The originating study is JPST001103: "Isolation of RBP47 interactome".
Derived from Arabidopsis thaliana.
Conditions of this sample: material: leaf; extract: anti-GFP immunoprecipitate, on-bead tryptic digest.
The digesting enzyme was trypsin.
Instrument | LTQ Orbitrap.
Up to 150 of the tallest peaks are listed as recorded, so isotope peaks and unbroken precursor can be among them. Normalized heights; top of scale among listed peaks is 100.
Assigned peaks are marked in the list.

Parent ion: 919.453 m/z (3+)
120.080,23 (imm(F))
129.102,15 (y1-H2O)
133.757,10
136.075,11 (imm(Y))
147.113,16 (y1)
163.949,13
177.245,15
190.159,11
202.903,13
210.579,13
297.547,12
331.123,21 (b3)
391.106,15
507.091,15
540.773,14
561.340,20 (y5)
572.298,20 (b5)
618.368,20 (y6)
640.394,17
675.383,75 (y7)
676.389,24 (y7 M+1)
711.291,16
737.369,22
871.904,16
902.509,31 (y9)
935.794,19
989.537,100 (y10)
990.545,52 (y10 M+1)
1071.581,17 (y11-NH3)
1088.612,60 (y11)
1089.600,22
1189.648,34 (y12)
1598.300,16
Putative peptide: ENSLKPEDYEGGTFTVSNLGGPFGIK
Certainty: 90%
Formula: C123H186N30O42
Monoisotopic mass: 2755.3341 Da
Matched intensity: 68%
Neutral mass: 2755.337 Da